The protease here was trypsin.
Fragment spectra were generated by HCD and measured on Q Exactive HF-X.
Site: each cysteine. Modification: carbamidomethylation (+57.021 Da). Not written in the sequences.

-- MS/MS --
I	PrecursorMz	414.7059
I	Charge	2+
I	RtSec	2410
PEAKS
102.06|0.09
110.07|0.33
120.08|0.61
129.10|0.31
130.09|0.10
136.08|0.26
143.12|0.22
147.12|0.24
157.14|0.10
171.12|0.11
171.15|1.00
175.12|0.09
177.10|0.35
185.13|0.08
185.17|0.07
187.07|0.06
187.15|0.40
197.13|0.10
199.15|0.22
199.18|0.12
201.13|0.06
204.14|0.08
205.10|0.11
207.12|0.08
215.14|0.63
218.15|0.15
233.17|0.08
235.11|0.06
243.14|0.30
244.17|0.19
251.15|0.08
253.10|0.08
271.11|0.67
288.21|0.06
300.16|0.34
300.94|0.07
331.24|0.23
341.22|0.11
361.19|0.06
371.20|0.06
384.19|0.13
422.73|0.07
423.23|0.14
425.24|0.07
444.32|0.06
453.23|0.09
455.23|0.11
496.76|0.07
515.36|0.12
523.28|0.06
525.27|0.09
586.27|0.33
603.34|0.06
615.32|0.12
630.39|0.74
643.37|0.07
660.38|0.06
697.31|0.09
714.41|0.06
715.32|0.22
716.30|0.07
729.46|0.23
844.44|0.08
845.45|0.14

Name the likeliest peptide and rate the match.
IEMALHD (prob. 0.99)

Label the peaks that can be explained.
mz,ion
102.06,immonium E
110.07,immonium H
215.14,a2
243.14,b2
253.10,y2-H2O
271.11,y2
384.19,y3
453.23,internal MALH
455.23,y4
586.27,y5
697.31,y6-H2O
715.32,y6